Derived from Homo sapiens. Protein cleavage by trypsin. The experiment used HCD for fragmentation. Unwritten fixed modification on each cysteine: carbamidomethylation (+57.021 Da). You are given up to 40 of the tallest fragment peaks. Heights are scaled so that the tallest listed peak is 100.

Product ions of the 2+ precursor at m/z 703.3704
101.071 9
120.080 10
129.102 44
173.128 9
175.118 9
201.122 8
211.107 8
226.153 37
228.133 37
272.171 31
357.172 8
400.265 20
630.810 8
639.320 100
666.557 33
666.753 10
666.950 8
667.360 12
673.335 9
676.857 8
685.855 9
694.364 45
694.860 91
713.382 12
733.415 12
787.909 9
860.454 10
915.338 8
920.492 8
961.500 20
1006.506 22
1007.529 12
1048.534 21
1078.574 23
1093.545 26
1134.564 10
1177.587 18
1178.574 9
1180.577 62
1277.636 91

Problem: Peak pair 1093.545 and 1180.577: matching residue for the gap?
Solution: The residue matching the gap of 87.032 is serine (S), residue mass 87.032.

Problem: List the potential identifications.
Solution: KPSSSWFWKPR [0.99]

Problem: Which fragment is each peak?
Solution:
120.080	Imm-F
175.118	y1
226.153	b2
272.171	y2
400.265	y3
630.810	y10-NH3^2
639.320	y10^2
673.335	b6
694.364	p-H2O^2
694.860	p-NH3^2
733.415	y5
1006.506	y7
1093.545	y8
1134.564	b9
1180.577	y9
1277.636	y10

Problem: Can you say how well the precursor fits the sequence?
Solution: The m/z should be 703.3724 in theory, so the error is -2.8 ppm.

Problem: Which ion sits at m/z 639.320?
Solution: It is y10^2 at m/z 639.320: the last 10 residues (PSSSWFWKPR), charge 2+.

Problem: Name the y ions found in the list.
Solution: y1, y2, y3, y5, y7, y8, y9 and y10.

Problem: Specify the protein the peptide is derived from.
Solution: Gasdermin-D (GSDMD, P57764), residues 43 to 53.